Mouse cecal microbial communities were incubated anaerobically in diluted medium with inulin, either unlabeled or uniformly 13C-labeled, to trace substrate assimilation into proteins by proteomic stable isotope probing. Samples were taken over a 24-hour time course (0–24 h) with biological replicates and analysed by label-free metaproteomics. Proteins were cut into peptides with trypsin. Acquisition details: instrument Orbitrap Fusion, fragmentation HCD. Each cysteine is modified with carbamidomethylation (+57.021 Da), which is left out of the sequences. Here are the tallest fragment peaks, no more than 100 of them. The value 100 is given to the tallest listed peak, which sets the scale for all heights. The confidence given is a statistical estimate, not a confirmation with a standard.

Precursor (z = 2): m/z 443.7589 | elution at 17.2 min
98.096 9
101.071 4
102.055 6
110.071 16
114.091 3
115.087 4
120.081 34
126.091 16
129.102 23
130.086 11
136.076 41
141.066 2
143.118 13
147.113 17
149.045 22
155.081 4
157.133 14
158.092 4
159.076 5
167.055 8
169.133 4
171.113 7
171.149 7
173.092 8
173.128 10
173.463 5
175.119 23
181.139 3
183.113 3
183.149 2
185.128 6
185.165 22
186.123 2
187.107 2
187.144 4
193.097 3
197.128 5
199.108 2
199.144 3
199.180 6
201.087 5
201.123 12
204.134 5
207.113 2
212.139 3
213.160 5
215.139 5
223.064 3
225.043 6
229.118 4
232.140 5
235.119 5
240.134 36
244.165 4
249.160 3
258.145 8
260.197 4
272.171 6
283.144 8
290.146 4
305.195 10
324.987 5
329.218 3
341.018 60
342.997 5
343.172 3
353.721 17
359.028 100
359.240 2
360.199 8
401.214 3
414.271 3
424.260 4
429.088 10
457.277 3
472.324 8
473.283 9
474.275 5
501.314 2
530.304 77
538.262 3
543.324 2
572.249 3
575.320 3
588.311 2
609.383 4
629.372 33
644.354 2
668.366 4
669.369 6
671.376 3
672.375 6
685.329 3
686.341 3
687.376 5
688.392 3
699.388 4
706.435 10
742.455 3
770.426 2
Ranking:
- GSLVGIQGR (99%)
Modified residues: none | Monoisotopic mass: 885.5032 Da | Mass error: +0.0 ppm | Residues whose order the peaks leave open: G1-S2
Peak annotations: {"530.304": "y5", "240.134": "b3-H2O", "629.372": "y6", "175.119": "y1", "473.283": "y4", "360.199": "y3", "258.145": "b3", "232.140": "y2", "158.092": "y1-NH3", "101.071": "immonium Q", "742.455": "y7", "343.172": "y3-NH3"}